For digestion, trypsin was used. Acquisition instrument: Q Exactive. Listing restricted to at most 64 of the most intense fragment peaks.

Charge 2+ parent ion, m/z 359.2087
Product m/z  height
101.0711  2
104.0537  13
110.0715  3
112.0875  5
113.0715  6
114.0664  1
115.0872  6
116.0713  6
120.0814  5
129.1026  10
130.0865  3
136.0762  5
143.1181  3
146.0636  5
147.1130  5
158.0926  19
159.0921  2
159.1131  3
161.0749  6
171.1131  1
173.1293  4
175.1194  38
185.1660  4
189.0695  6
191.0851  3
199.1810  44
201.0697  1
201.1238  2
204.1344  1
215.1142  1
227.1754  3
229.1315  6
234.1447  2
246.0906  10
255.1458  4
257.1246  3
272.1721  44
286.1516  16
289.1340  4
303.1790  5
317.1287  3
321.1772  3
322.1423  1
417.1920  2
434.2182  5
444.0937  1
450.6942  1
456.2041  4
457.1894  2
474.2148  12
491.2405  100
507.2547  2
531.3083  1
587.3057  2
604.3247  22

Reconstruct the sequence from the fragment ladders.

Given a precursor m/z of 359.2087 and a charge of 2+, the neutral mass equals 716.403 Da.

y series read C-terminus first; origin at water plus a proton (19.018):
y1 175.1194: +156.1016 = R
y? 303.1790: +128.0596 = tentatively Q, or A + G, order unknown
y? 434.2182: +131.0392 = M
y? 491.2405: +57.0223 = G
y? 604.3247: +113.0842 = L/I
Remainder from the last y ion to MH+: 113.09 = L/I

Putting the steps together: LLGM[128.0596]R. This is not a full sequence. L is written for L/I.

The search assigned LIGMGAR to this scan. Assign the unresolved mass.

Gap 128.0596 -> GA (128.059)
Peptide mass: 716.400 Da (calculated).

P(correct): 99%
Marked peaks:
- 104.0537: immonium M
- 112.0875: immonium R-NH3
- 143.1181: internal IG-CO
- 158.0926: y1-NH3+
- 161.0749: internal GM-CO
- 171.1131: internal IG
- 175.1194: y1+
- 189.0695: internal GM
- 199.1810: a2+
- 227.1754: b2+
- 229.1315: y2-NH3+
- 246.0906: internal GMG
- 286.1516: y3-NH3+
- 303.1790: y3+
- 317.1287: internal GMGA
- 417.1920: y4-NH3+
- 434.2182: y4+
- 474.2148: y5-NH3+
- 491.2405: y5+
- 604.3247: y6+